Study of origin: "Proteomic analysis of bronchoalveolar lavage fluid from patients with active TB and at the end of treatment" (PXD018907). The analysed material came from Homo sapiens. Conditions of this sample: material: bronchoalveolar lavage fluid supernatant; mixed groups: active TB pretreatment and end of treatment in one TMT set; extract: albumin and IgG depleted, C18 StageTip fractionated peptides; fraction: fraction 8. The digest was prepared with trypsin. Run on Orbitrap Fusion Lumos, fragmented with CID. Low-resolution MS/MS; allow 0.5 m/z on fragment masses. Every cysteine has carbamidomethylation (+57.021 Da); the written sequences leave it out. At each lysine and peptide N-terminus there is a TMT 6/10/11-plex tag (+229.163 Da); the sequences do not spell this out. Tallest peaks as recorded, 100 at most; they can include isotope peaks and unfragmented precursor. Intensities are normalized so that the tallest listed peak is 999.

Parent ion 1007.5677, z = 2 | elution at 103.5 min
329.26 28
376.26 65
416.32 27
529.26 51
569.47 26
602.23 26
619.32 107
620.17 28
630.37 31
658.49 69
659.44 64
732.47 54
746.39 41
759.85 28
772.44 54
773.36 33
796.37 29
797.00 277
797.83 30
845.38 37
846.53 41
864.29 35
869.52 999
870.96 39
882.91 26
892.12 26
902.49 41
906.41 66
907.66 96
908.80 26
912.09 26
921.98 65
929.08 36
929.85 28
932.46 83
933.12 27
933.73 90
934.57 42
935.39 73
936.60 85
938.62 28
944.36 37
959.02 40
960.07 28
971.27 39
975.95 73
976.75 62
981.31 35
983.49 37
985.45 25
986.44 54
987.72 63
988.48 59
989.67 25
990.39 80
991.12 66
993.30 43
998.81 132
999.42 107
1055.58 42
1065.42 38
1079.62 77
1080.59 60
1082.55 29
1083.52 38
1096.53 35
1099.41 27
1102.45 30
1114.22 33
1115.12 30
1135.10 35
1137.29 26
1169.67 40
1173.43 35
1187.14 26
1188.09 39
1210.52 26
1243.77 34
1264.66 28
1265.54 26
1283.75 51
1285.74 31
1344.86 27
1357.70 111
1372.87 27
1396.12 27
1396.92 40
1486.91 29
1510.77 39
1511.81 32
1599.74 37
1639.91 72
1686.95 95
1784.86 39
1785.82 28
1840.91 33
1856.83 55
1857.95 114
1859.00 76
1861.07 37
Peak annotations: precursor-H2O++ (998.81), y3 (619.32), precursor-NH3++ (999.42), y6 (932.46), y7 (1079.62), b6 (935.39), b4 (658.49), y1 (376.26), y7 isotope (1080.59), y4 (732.47), b5 (772.44), b3 (529.26), b8 (1169.67), y5 (845.38), b5 isotope (773.36), a4 (630.37), b7 (1082.55), b1 (329.26), b9-H2O (1264.66), y3 isotope (620.17), b2 (416.32), y3-NH3 (602.23)
Top hit: VSLENYFSLLNEK
Probability: 0.90
Competing matches: none
Modifications: only the fixed ones | Elemental formula: C87[13C]8H150N18[15N]2O27 | Explained intensity: 21% | Bond coverage: 11 of 12 | Residues whose order the peaks leave open: N11-E12